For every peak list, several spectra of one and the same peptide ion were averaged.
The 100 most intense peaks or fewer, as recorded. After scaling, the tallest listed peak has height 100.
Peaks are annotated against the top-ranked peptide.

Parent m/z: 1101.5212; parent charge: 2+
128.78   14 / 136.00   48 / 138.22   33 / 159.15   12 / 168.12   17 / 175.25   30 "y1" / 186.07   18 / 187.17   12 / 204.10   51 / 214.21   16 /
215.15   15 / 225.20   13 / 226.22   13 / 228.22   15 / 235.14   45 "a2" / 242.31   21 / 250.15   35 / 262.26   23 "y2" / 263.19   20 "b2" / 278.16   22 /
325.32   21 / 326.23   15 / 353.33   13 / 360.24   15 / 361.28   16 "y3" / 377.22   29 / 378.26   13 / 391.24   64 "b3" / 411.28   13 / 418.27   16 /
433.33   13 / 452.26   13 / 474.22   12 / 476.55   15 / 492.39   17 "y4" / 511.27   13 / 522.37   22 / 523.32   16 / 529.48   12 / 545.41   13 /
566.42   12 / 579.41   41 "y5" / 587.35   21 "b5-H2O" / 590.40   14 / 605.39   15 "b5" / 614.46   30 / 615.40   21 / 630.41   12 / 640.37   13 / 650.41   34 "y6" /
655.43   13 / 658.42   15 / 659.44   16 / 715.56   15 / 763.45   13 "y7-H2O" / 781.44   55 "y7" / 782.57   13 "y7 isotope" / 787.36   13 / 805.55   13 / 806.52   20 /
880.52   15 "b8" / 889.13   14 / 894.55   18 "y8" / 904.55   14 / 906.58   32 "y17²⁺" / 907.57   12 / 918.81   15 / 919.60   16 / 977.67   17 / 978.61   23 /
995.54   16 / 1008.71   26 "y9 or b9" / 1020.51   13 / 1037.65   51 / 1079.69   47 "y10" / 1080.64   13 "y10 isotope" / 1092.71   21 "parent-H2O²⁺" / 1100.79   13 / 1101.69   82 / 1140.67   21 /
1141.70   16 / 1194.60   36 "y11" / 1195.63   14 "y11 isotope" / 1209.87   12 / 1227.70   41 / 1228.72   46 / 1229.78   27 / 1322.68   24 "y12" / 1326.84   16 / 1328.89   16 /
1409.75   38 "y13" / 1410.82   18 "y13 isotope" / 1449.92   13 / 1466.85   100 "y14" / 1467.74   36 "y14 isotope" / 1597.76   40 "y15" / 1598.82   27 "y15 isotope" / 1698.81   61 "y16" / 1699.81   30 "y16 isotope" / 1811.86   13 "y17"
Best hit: YVQITMGSQDANIMASMVSR (99%)
PTMs: none | Calculated monoisotopic mass: 2201.0279 Da | Bond coverage: 17 of 19 | Residues whose order the peaks leave open: Y1-V2, A11-N12

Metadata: The sample originates from Zea mays. Fragmented using HCD. Fragment masses are of low resolution, good to about 0.5 m/z.